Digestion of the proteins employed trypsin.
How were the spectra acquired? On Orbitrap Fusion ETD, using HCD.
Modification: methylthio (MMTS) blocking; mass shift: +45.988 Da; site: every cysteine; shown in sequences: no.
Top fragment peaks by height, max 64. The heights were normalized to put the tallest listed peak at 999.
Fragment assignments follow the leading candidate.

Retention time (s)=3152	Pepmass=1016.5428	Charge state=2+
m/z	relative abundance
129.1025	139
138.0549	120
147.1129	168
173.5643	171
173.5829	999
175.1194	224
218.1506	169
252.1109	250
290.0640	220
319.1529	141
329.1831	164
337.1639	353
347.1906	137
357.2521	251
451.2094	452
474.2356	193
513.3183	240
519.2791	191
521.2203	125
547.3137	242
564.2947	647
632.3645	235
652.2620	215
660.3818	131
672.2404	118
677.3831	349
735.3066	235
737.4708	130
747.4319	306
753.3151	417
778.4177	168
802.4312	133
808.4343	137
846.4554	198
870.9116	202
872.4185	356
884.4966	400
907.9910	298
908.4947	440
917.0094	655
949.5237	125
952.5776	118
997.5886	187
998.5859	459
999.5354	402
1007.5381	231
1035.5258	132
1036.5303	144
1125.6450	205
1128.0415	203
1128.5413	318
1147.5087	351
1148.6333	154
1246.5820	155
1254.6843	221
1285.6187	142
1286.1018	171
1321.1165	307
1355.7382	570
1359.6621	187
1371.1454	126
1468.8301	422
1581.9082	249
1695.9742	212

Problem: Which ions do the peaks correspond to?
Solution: 147.1129: y1+ +K | 218.1506: y2+ +A | 347.1906: y3+ +E | 547.3137: y5+ +SI | 660.3818: y6+ +L | 747.4319: y7+ +S | 884.4966: y8+ +H | 997.5886: y9+ +I | 1125.6450: y10+ +Q | 1254.6843: y11+ +E | 1355.7382: y12+ +T | 1468.8301: y13+ +L | 1581.9082: y14+ +L | 1695.9742: y15+ +N | 917.0094: y16++ +H | 337.1639: b3+ +AQH | 451.2094: b4+ +N | 564.2947: b5+ +L | 677.3831: b6+ +L | 778.4177: b7+ +T | 1035.5258: b9+ +EQ | 1148.6333: b10+ +I | 907.9910: b16++ | 129.1025: y1-H2O+ | 329.1831: y3-H2O+ | 908.4947: y16-NH3++ | 319.1529: b3-H2O+ | 1007.5381: prec-H2O++ | 252.1109: HN internal | 1036.5303: b9+ isotope

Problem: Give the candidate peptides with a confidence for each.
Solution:
1. AQHNLLTEQIHSLSIEAK [high]